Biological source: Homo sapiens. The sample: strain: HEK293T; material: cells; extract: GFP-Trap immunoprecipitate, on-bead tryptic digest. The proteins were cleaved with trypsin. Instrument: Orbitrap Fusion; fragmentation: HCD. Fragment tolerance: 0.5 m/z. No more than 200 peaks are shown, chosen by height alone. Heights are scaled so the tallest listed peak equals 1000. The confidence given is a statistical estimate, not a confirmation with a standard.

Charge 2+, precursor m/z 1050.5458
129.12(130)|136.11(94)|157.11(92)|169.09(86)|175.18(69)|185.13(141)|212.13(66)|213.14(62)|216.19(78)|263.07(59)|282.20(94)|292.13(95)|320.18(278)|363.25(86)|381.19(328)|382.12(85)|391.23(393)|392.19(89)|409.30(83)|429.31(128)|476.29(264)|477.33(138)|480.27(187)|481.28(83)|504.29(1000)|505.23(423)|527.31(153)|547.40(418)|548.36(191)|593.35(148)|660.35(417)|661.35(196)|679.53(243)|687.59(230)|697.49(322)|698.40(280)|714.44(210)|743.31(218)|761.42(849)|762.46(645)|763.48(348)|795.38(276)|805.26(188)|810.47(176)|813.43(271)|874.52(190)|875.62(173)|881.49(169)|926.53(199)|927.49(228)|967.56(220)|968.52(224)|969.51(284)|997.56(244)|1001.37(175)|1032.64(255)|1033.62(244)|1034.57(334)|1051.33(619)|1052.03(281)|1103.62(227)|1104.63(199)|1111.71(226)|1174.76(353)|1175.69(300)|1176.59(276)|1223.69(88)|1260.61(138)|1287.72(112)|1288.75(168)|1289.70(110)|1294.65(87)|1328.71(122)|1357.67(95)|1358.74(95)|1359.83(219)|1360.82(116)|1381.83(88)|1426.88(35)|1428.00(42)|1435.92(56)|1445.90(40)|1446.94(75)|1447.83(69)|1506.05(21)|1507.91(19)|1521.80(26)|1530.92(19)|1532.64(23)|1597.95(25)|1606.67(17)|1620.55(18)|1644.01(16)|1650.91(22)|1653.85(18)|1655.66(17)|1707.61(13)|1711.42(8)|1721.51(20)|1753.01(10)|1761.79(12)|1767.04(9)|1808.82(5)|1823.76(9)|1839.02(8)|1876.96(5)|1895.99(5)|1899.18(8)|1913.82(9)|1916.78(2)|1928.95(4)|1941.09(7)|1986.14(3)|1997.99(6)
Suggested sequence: RYAIC(+47.98)SALAASALPALVM(+15.99)SK
How sure: highly likely, 90%
Modified residues: trioxidation on C5 and oxidation on M18 | Chemical formula: C90H154N24O29S2 | Cleavages seen: 14 of 19 | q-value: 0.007 | Protein: Large ribosomal subunit protein uL4 (RPL4, P36578) | Position in protein: 121-140 | Neutral mass: 2099.077 Da | Residues whose order the peaks leave open: R1-Y2, S11-A12, P14-A15, M18-K20
Fragment assignments: 129.12: a1 or y1-H2O, 136.11: imm. Y, 216.19: y2-H2O, 292.13: a2, 320.18: b2, 363.25: a3, 381.19: y3, 382.12: y3 iso1, 391.23: b3, 392.19: b3 iso1, 476.29: a4, 480.27: y4, 504.29: b4, 505.23: b4 iso1, 593.35: y5, 714.44: a6 or y15-H2O^2, 761.42: y7, 795.38: b7-H2O, 813.43: b7, 874.52: y8, 926.53: b8, 927.49: y9-H2O, 969.51: a9, 997.56: b9, 1032.64: y10, 1103.62: y11, 1104.63: y11 iso1, 1174.76: y12, 1175.69: y12 iso1, 1287.72: y13, 1358.74: y14, 1428.00: y15-H2O, 1445.90: y15